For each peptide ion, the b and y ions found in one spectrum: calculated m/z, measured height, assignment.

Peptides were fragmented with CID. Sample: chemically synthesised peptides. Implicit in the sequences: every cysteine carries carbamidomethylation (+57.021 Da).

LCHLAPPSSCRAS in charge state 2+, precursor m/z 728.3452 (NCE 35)
274.122 1 [b2+]
333.188 1 [y3+]
334.145 1 [y6++]
395.207 1 [b7++]
411.181 8 [b3+]
431.198 1 [y8++]
482.239 4 [b9++]
493.219 1 [y4+]
523.258 1 [y10++]
524.265 13 [b4+]
562.255 1 [b10++]
580.251 2 [y5+]
591.788 16 [y11++]
595.302 64 [b5+]
640.305 2 [b11++]
667.283 2 [y6+]
671.803 4 [y12++]
675.824 8 [b12++]
692.355 5 [b6+]
764.336 3 [y7+]
789.408 1 [b7+]
861.388 100 [y8+]
876.440 1 [b8+]
932.425 28 [y9+]
963.472 1 [b9+]
1045.510 8 [y10+]
1123.502 1 [b10+]
1182.568 2 [y11+]
1342.599 1 [y12+]
1350.641 1 [b12+]

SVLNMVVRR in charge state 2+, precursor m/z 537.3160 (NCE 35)
175.119 76 [y1+]
187.108 34 [b2+]
265.182 3 [y4++]
300.192 15 [b3+]
331.220 23 [y2+]
387.724 31 [y6++]
414.235 32 [b4+]
430.288 26 [y3+]
444.266 100 [y7++]
450.260 10 [b8++]
493.800 30 [y8++]
545.275 12 [b5+]
644.344 30 [b6+]
660.397 18 [y5+]
743.412 6 [b7+]
774.440 21 [y6+]
887.524 12 [y7+]
899.513 85 [b8+]
986.593 1 [y8+]

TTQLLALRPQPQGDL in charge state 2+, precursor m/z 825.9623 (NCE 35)
247.129 1 [y2+]
304.150 1 [y3+]
331.161 1 [b3+]
432.209 1 [y4+]
444.245 3 [b4+]
512.283 2 [y9++]
529.262 46 [y5+]
557.329 5 [b5+]
610.362 5 [b11++]
628.366 9 [b6+]
657.320 1 [y6+]
660.885 1 [y12++]
674.391 8 [b12++]
702.902 4 [b13++]
724.915 5 [y13++]
741.451 18 [b7+]
754.373 85 [y7+]
760.415 13 [b14++]
775.438 1 [y14++]
897.552 100 [b8+]
910.474 45 [y8+]
994.604 1 [b9+]
1023.558 16 [y9+]
1094.595 20 [y10+]
1122.663 57 [b10+]
1207.679 6 [y11+]
1219.716 1 [b11+]
1320.763 2 [y12+]
1347.774 1 [b12+]
1404.796 1 [b13+]
1448.822 1 [y13+]
1519.823 1 [b14+]

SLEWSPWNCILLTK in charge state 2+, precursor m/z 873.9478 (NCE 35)
248.160 1 [y2+]
330.166 5 [b3+]
361.245 6 [y3+]
431.247 1 [y7++]
474.329 7 [y4+]
516.245 9 [b4+]
524.286 1 [y8++]
572.813 10 [y9++]
587.413 2 [y5+]
603.277 20 [b5+]
616.329 4 [y10++]
700.330 6 [b6+]
709.368 20 [y11++]
747.443 5 [y6+]
773.890 14 [y12++]
830.432 1 [y13++]
861.486 5 [y7+]
886.409 1 [b7+]
1000.452 2 [b8+]
1047.566 4 [y8+]
1144.618 100 [y9+]
1160.483 1 [b9+]
1231.650 50 [y10+]
1273.567 4 [b10+]
1386.651 6 [b11+]
1417.730 9 [y11+]
1499.735 7 [b12+]
1546.772 1 [y12+]
1600.783 4 [b13+]

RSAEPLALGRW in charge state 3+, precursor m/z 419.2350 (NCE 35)
158.092 2 [b3++]
181.103 1 [y2++]
205.097 13 [y1+]
244.140 1 [b2+]
266.156 26 [y4++]
271.140 15 [b5++]
301.674 49 [y5++]
315.178 3 [b3+]
327.682 38 [b6++]
358.216 4 [y6++]
361.198 3 [y2+]
363.201 100 [b7++]
418.220 1 [y3+]
419.743 1 [b8++]
444.220 14 [b4+]
448.253 4 [b9++]
471.264 1 [y8++]
526.304 24 [b10++]
531.304 53 [y4+]
541.273 21 [b5+]
550.298 3 [y10++]
602.341 51 [y5+]
654.357 47 [b6+]
715.425 2 [y6+]
725.394 41 [b7+]
812.478 1 [y7+]

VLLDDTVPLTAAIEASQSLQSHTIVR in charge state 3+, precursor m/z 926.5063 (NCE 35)
274.187 1 [y2+]
313.193 1 [y5++]
326.244 8 [b3+]
387.271 4 [y3+]
420.738 1 [y7++]
441.271 18 [b4+]
477.280 1 [y8++]
488.319 5 [y4+]
520.796 1 [y9++]
556.298 24 [b5+]
625.378 24 [y5+]
657.345 35 [b6+]
663.860 4 [y12++]
712.410 17 [y6+]
728.381 11 [y13++]
756.414 100 [b7+]
784.923 1 [y14++]
840.469 7 [y7+]
953.553 3 [y8+]
966.551 1 [b9+]
1040.585 6 [y9+]
1138.635 1 [b11+]
1145.600 1 [b22++]
1196.124 1 [b23++]
1209.672 2 [b12+]
1255.675 4 [y11+]
1302.200 2 [b25++]
1322.757 1 [b13+]
1326.712 6 [y12+]
1451.799 1 [b14+]
1455.755 3 [y13+]
1568.839 1 [y14+]
1609.868 1 [b16+]
1639.876 1 [y15+]
1811.961 1 [y17+]

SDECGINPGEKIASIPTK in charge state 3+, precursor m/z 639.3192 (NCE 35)
203.066 5 [b2+]
229.652 1 [y4++]
248.160 1 [y2+]
273.168 1 [y5++]
308.687 1 [y6++]
332.109 8 [b3+]
345.213 4 [y3+]
365.229 1 [y7++]
429.276 3 [y8++]
458.297 3 [y4+]
492.139 10 [b4+]
493.798 1 [y9++]
522.308 2 [y10++]
545.329 10 [y5+]
549.161 4 [b5+]
570.835 30 [y11++]
594.253 1 [b11++]
616.366 22 [y6+]
627.856 46 [y12++]
650.796 2 [b12++]
662.245 10 [b6+]
684.398 17 [y13++]
686.314 7 [b13++]
712.909 100 [y14++]
729.451 4 [y7+]
729.830 4 [b14++]
776.288 4 [b7+]
786.372 1 [b15++]
792.924 70 [y15++]
834.898 1 [b16++]
857.446 26 [y16++]
857.545 26 [y8+]
873.341 1 [b8+]
885.422 1 [b17++]
914.959 1 [y17++]
930.362 1 [b9+]
1043.609 1 [y10+]
1059.405 1 [b10+]
1140.662 1 [y11+]
1187.500 1 [b11+]
1254.705 1 [y12+]
1300.584 1 [b12+]

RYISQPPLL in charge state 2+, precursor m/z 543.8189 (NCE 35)
245.186 8 [y2+]
320.172 1 [b2+]
342.239 4 [y3+]
373.203 4 [b6++]
433.256 4 [b3+]
439.292 99 [y4+]
478.272 79 [b8++]
520.288 11 [b4+]
567.350 3 [y5+]
648.346 100 [b5+]
654.382 3 [y6+]
745.399 3 [b6+]
767.466 1 [y7+]
842.452 3 [b7+]
930.529 1 [y8+]
955.536 7 [b8+]

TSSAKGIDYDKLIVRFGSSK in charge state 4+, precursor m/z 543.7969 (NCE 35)
161.092 2 [y3++]
189.087 4 [b2+]
234.145 1 [y2+]
238.129 1 [b5++]
263.137 1 [y5++]
266.640 1 [b6++]
276.119 1 [b3+]
298.512 1 [y8+++]
321.177 1 [y3+]
323.182 1 [b7++]
336.206 1 [y9+++]
341.188 1 [y6++]
347.156 1 [b4+]
378.198 1 [y4+]
378.905 13 [y10+++]
380.695 1 [b8++]
389.528 2 [b11+++]
390.722 3 [y7++]
417.247 2 [y11+++]
427.222 1 [b12+++]
447.264 8 [y8++]
462.227 2 [b9++]
464.917 1 [b13+++]
471.601 100 [y12+++]
475.251 6 [b5+]
503.806 19 [y9++]
509.944 10 [y13+++]
519.741 9 [b10++]
525.267 28 [y5+]
532.273 14 [b6+]
547.638 1 [y14+++]
549.974 2 [b15+++]
566.646 22 [y15+++]
567.853 17 [y10++]
583.788 3 [b11++]
609.344 30 [y16+++]
625.367 15 [y11++]
633.023 28 [y17+++]
640.330 7 [b12++]
645.357 5 [b7+]
681.368 11 [y6+]
691.044 38 [y19+++]
696.872 2 [b13++]
706.898 11 [y12++]
746.406 2 [b14++]
760.384 21 [b8+]
764.412 14 [y13++]
780.436 3 [y7+]
820.954 2 [y14++]
824.457 1 [b15++]
849.465 28 [y15++]
893.520 3 [y8+]
913.512 3 [y16++]
923.447 1 [b9+]
926.502 1 [b17++]
949.031 1 [y17++]
992.547 1 [y18++]
1006.604 2 [y9+]
1038.474 5 [b10+]
1134.699 1 [y10+]
1166.569 1 [b11+]
1249.726 1 [y11+]
1412.790 1 [y12+]

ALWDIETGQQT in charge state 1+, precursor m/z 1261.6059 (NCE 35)
376.183 1 [y3+]
433.204 1 [y4+]
486.235 4 [b4+]
534.252 14 [y5+]
599.319 8 [b5+]
663.294 12 [y6+]
728.361 21 [b6+]
776.378 5 [y7+]
829.409 33 [b7+]
886.430 21 [b8+]
891.405 4 [y8+]
1014.489 69 [b9+]
1077.485 9 [y9+]
1142.548 100 [b10+]
1190.569 1 [y10+]